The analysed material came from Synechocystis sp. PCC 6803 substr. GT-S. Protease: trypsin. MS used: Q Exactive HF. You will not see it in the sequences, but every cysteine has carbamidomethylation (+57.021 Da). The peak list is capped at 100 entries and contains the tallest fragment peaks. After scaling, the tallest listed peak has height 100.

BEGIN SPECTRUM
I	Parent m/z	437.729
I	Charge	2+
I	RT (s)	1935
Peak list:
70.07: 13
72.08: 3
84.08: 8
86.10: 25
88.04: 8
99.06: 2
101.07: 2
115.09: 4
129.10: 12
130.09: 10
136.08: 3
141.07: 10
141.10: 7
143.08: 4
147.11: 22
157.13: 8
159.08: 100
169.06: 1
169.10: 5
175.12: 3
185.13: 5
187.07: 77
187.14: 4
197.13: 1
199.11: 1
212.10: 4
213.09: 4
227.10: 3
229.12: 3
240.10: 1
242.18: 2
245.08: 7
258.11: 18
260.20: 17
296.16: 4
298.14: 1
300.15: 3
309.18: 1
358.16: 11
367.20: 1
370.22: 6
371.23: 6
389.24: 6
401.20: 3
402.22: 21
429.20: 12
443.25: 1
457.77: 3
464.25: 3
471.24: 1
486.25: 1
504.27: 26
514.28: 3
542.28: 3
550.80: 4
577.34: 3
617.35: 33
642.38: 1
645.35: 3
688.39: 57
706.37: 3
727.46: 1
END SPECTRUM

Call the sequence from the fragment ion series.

At charge 2+, a precursor m/z of 437.729 gives a neutral mass of 873.443 Da.

y-ion series, C-terminus onward, starting at 19.018 (water plus a proton):
y1 147.11: +128.09 = K
y2 260.20: +113.09 = L/I
y3 389.24: +129.04 = E
y4 504.27: +115.03 = D
y5 617.35: +113.08 = L/I
y6 688.39: +71.04 = A
Between the last y ion and the whole peptide (MH+): 186.06 = a gap that may be W, or A + D, or E + G (this step gives no order)

b ions read from the N-terminal end; the starting point is a proton (1.007):
b(n) 187.07: +186.06 = a gap that may be W, or A + D, or E + G (this step gives no order)
b(n) 258.11: +71.04 = A

Putting the steps together: [186.06 Da]ALDELK. This is not a full sequence. Each L may be isoleucine.

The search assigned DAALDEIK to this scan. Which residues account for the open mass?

Gap 186.06 -> DA (186.064)
Its calculated mass is 873.444 Da, and the precursor gives 873.443.

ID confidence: 0.99
Fragment annotation: 159.08 a_2 | 187.07 b_2 | 688.39 y_6 | 617.35 y_5 | 504.27 y_4 | 86.10 immonium L/I | 147.11 y_1 | 258.11 b_3 | 260.20 y_2 | 129.10 y_1-H2O | 429.20 int(ALDE) | 358.16 int(LDE) | 130.09 y_1-NH3 | 84.08 immonium K-NH3 | 88.04 a_1 | 157.13 int(AL-CO) | 245.08 int(DE) | 371.23 y_3-H2O | 389.24 y_3 | 185.13 int(AL) | 143.08 int(AA) | 115.09 int(AA-CO) | 229.12 int(LD) | 300.15 int(ALD) | 242.18 y_2-H2O | 169.06 b_2-H2O | 309.18 y_5++ | 471.24 int(LDEI) | 486.25 y_4-H2O | 240.10 b_3-H2O